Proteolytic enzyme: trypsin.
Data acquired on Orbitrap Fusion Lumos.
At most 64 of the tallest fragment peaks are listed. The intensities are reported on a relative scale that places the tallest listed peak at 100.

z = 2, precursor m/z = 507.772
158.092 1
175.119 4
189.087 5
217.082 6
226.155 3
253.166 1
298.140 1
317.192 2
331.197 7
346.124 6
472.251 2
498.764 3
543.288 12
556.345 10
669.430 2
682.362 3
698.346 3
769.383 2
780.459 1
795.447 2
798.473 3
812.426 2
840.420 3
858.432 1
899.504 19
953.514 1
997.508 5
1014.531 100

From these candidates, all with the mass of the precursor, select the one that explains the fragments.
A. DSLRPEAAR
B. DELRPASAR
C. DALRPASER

Final answer: A, DSLRPEAAR. For the b and y ions, the match counts are 8 for A, 5 for B and 3 for C.

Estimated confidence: 0.99
Fragment assignments:
1014.531 → p
899.504 → y8
543.288 → y5
175.119 → y1
840.420 → b8
682.362 → y6-NH3
498.764 → p-H2O^2+
698.346 → b6
317.192 → y3
812.426 → a8
472.251 → b4
769.383 → b7
795.447 → y7-NH3
298.140 → b3-H2O
158.092 → y1-NH3